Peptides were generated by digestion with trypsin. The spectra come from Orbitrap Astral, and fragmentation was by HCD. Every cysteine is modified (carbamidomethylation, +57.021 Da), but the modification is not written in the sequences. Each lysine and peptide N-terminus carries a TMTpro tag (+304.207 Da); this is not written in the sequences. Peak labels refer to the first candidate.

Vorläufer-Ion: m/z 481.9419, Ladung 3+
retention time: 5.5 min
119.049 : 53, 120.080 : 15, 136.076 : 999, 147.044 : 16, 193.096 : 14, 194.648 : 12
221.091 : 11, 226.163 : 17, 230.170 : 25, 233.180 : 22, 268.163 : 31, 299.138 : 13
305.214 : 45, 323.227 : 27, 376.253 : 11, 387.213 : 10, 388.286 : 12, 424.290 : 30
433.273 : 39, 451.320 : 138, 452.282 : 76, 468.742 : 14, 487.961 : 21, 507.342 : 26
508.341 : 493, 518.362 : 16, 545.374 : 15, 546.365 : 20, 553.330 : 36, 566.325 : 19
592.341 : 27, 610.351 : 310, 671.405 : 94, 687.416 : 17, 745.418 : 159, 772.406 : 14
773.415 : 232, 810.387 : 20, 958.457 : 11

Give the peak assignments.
{"y1 +K": 451.320, "y1²⁺": 226.163, "y2 +G": 508.341, "y3 +Y": 671.405, "b1 +F": 452.282, "b2 +T": 553.330, "b3 +G": 610.351, "b4 +Y": 773.415, "b3-H2O": 592.341, "a1": 424.290, "a4": 745.418, "int(GY-CO)": 193.096, "int(GY)": 221.091, "F immonium": 120.080, "Y immonium": 136.076, "cleaved tag": 305.214}

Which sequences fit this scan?
FTGYYGK
Chance of being right: 99%

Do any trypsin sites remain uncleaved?
None.

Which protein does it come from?
2',3'-cyclic-nucleotide 3'-phosphodiesterase (CNP, P09543), residues 394 to 400.

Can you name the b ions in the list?
b1, b2, b3 and b4.